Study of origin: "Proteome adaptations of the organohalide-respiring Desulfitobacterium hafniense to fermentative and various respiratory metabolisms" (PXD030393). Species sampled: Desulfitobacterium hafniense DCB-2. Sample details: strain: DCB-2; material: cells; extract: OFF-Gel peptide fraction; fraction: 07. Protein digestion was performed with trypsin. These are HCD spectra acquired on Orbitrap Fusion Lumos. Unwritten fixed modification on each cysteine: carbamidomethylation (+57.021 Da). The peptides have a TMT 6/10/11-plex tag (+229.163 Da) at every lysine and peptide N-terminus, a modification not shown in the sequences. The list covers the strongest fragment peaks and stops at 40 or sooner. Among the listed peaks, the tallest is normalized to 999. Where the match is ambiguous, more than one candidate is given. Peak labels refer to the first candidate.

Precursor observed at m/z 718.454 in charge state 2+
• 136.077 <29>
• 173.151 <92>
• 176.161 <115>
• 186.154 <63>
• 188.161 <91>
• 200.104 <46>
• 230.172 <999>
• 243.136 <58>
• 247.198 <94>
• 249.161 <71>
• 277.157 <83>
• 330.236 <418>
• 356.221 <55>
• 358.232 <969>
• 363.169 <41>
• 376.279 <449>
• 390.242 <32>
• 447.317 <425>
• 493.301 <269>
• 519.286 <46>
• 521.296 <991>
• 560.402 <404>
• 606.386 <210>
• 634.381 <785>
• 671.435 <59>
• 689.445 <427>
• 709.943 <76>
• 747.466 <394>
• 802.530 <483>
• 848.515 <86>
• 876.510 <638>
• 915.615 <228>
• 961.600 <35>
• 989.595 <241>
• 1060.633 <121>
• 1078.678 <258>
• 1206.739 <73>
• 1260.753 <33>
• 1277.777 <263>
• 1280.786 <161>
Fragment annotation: 376.279 y1 +K, 447.317 y2 +A, 560.402 y3 +L, 689.445 y4 +E, 802.530 y5 +I, 915.615 y6 +I, 1078.678 y7 +Y, 358.232 b1 +Q, 521.296 b2 +Y, 634.381 b3 +I, 747.466 b4 +I, 876.510 b5 +E, 989.595 b6 +L, 1060.633 b7 +A, 671.435 y4-H2O, 330.236 a1, 493.301 a2, 606.386 a3, 848.515 a5, 961.600 a6, 709.943 parent-NH3(2+), 243.136 internal IE, 249.161 internal YI-CO, 277.157 internal YI, 356.221 internal IIE, 390.242 internal YII, 519.286 internal YIIE, 136.077 Imm-Y, 230.172 intact tag
Peptide: QYIIELAK
Assignment confidence: 99%
PTMs: only the fixed ones | Formula: C62[13C]8H116N12[15N]2O17 | Calculated mass: 1434.8852 Da | Share of listed intensity explained: 90% | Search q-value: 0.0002 | From protein: 4Fe-4S ferredoxin-type domain-containing protein (Dhaf_3083, B8G045) | Position in protein: 90-97 | Species: Desulfitobacterium hafniense | Residues the ladder does not order: none